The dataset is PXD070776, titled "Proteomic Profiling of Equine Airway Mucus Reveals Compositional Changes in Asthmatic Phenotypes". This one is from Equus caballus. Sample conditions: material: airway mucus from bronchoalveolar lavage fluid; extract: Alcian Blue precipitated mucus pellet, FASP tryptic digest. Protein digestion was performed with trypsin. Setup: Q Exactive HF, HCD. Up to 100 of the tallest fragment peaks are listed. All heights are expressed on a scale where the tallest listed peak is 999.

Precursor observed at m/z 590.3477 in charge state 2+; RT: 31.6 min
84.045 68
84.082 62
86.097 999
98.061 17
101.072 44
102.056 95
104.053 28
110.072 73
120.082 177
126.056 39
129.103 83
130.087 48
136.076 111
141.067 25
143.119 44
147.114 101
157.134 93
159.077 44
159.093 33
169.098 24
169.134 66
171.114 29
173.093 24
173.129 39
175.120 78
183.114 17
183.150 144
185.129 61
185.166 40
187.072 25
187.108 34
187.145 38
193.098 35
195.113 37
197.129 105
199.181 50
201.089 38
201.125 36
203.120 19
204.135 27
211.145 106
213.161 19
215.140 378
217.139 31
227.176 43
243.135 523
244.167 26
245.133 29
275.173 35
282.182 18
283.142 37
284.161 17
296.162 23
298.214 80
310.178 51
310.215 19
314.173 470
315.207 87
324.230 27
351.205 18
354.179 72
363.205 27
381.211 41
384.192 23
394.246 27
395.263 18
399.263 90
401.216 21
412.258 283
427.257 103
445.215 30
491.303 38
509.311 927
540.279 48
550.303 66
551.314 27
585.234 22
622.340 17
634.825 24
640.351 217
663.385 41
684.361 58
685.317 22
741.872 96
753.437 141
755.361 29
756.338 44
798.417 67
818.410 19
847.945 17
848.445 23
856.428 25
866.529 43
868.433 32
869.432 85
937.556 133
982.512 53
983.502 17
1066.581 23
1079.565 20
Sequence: LEAIIMPPPAK, 99%
Mods: none
Molecular formula: C55H94N12O14S
Monoisotopic mass: 1178.6733 Da
Precursor mass error: +6.4 ppm
Bonds covered: 8 of 10
Taxon: Equus caballus
Measured neutral mass: 1178.681 Da
Order not shown by the fragments: L1-E2, P9-A10
Annotation:
ion	m/z
y1	147.11
y3	315.21
y4	412.26
y5	509.31
y6	640.35
y7	753.44
y8	866.53
y9	937.56
b2	243.14
b3	314.17
b4	427.26
y1-H2O	129.10
y1-NH3	130.09
y2-NH3	201.13
y4-H2O	394.25
b3-H2O	296.16
a2	215.14
a4	399.26
int(AI-CO)	157.13
int(PA)	169.10
int(EA-CO)	173.09
int(AI)	185.13
int(PP)	195.11
int(II-CO)	199.18
int(EA)	201.09
int(IM-CO)	217.14
int(II)	227.18
int(IM)	245.13
int(AII)	298.21
int(PPPA)	363.21
imm(E-H2O)	84.05
imm(K-NH3)	84.08
imm(L/I)	86.10
imm(E)	102.06
imm(M)	104.05